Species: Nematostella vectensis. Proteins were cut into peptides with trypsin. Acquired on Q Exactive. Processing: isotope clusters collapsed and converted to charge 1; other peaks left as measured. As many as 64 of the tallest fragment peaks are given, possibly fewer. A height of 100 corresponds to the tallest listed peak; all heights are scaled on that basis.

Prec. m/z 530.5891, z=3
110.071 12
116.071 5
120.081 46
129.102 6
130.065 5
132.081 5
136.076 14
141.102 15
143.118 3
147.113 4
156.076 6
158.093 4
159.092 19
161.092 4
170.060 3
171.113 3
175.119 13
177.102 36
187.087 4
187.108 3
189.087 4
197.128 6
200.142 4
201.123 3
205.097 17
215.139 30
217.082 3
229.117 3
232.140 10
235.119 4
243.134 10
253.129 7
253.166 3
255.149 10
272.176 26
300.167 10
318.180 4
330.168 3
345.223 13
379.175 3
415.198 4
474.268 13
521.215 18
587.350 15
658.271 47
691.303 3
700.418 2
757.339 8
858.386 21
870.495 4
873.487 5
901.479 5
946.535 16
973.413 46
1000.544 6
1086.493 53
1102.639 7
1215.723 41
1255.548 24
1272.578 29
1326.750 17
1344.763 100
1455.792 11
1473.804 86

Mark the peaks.
1086.49 (y9), 658.27 (y5), 120.08 (F immonium), 973.41 (y8), 177.10 (a2), 1272.58 (y10), 1255.55 (y10-NH3), 858.39 (y7), 159.09 (W immonium), 521.22 (y4), 205.10 (b2), 175.12 (y1), 110.07 (H immonium), 300.17 (b3-H2O), 232.14 (y2), 757.34 (y6), 158.09 (y1-NH3), 318.18 (b3), 187.09 (b2-H2O), 415.20 (int. WLD), 189.09 (int. DT-CO), 217.08 (int. DT), 379.18 (y6 2+), 201.12 (int. TV), 330.17 (int. LDT), 229.12 (int. LD)

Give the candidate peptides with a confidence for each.
GFIWLDTVHC(cam)EGR - near certain